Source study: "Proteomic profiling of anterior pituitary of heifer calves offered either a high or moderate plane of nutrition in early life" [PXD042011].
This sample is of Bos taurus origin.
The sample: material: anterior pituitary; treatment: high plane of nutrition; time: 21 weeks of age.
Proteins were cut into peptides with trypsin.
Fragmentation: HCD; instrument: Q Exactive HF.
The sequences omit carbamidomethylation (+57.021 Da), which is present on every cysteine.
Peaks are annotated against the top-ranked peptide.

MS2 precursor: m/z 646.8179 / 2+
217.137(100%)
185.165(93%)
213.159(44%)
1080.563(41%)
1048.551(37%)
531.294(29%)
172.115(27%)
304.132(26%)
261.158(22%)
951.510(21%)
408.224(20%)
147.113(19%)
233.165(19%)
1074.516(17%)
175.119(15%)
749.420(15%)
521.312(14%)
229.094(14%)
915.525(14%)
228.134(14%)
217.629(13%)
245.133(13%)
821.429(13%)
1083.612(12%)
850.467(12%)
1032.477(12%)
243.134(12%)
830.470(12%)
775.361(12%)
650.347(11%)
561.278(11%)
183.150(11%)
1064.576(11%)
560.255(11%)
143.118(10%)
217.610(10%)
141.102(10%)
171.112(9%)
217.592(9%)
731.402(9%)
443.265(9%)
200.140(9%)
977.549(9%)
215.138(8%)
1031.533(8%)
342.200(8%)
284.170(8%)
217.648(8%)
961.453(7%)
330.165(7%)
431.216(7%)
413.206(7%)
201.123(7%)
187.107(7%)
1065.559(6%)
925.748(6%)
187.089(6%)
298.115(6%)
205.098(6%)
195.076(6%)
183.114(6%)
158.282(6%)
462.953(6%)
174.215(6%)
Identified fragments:
- 175.119: y1
- 531.294: y5
- 775.361: y7
- 961.453: y8
- 1032.477: y9
- 261.158: b2
- 233.165: a2
Best hit: LFAWEDPTGTR, 90%
Modified residues: none; Chemical formula: C59H85N15O18; Calculated monoisotopic mass: 1291.6197 Da; Backbone bonds with an ion: 5 of 10; Stretches of unproven order: L1-F2, E5-D6, P7-T10
Apparently also in the isolation window: VLETTVEIFNK (2+, m/z 646.86): y1 147.113, b2 213.159, y3 408.224, y4 521.312, y6 749.420, y7 850.467, y9 1080.563